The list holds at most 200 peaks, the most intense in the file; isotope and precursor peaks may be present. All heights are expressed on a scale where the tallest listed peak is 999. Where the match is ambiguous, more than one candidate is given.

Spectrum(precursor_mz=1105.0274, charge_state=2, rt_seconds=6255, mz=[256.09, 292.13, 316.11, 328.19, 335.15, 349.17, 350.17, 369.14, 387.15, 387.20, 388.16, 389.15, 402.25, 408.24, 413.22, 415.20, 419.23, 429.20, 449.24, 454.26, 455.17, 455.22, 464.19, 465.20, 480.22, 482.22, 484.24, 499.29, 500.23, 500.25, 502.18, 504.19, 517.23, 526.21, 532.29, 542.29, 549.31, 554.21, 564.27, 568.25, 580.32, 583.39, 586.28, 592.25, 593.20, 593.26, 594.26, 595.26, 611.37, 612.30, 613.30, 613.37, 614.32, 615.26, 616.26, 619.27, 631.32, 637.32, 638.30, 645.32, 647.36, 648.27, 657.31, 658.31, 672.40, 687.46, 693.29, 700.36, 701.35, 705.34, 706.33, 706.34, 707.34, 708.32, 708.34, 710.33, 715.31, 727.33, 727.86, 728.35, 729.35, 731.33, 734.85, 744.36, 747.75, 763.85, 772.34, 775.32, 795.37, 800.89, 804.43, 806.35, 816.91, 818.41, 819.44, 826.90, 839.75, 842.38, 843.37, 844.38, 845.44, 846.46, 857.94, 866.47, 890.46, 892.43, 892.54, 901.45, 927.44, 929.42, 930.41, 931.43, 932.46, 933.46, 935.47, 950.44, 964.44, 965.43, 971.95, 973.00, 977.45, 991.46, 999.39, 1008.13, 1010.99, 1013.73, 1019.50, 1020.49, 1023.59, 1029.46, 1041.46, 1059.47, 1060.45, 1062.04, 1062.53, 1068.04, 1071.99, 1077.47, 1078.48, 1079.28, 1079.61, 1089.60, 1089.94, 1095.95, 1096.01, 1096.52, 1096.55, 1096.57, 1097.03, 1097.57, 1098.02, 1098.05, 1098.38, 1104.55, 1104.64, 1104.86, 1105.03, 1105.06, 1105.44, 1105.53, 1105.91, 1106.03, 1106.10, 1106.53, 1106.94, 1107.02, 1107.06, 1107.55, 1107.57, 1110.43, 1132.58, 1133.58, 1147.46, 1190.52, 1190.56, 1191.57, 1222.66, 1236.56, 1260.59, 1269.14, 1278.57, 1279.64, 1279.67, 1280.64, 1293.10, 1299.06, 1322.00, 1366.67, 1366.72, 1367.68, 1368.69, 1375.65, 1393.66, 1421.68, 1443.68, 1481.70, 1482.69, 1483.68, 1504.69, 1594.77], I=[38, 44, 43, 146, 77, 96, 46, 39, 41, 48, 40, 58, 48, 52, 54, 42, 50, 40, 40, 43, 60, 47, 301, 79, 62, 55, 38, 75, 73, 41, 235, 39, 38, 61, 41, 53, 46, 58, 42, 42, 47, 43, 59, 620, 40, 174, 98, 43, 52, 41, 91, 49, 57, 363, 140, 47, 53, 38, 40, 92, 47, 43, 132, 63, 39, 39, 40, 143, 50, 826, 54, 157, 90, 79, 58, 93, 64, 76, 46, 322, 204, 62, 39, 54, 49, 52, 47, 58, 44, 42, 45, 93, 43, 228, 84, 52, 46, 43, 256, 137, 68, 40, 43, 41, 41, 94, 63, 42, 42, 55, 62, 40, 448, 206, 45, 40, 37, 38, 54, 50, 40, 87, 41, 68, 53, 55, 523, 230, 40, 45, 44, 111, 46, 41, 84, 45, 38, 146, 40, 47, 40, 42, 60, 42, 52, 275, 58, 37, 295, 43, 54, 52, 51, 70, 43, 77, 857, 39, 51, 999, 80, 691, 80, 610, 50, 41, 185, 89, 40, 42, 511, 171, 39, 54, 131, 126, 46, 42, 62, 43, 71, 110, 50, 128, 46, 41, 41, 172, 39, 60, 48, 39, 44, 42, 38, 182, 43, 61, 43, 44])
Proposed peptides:
1. ADAEDLLDSFLSNILQDC[Propionamide]R: almost certain, 99%
PTMs: propionamide on C18
Formula: C93H149N25O35S
Calculated monoisotopic mass: 2208.0369 Da
Backbone bonds with an ion: 14 of 18
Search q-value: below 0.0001
Protein match: MMS19 nucleotide excision repair protein homolog (MMS19, Q96T76)
Protein positions: 339-357
Taxon: Homo sapiens
Precursor neutral mass: 2208.040 Da
Order not fixed by the main ion series: A1-E4, C18-R19
Assigned peaks: prec^2+ isotope (1105.53) | prec^2+ (1105.03) | y5 (705.34) | prec^2+ 2nd isotope (1106.03) | y4 (592.25) | prec^2+ 3rd isotope (1106.53) | y8 (1019.50) | y9 (1132.58) | y7 (932.46) | b6 (615.26) | b7 (728.35) | y3 (464.19) | prec-17^2+ isotope (1097.03) | prec-17^2+ (1096.52) | b8 (843.37) | b5 (502.18) | y6 (818.41) | y7 isotope (933.46) | b7 isotope (729.35) | y12 (1481.70) | y4 isotope (593.26) | y11 (1366.67) | y9 isotope (1133.58) | y5 isotope (706.34) | b10 (1077.47) | b6 isotope (616.26) | b8 isotope (844.38) | b11 (1190.56) | y10 isotope (1280.64) | b11 isotope (1191.57) | b10-18 (1059.47) | y10 (1279.64) | y4 2nd isotope (594.26) | y2 (349.17) | b7-18 (710.33) | y5 2nd isotope (707.34) | y3 isotope (465.20) | y14-18^2+ (845.44) | b9 (930.41) | y11 isotope (1367.68) | y5 3rd isotope (708.34) | y10-18^2+ (631.32) | prec-18^2+ (1096.01) | y11 2nd isotope (1368.69) | y13 (1594.77) | y4 3rd isotope (595.26) | b14 (1504.69) | y12 isotope (1482.69) | b4 (387.15) | internal AEDL (429.20) | b10 isotope (1078.48) | b4-18 (369.14)

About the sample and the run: Sample from Homo sapiens. Recorded for this sample: material: cerebral cortex; clinical group: chronic traumatic encephalopathy; extract: sarkosyl-insoluble fraction. The proteins underwent trypsin digestion. The mass spectrometer used for acquisition was timsTOF Pro.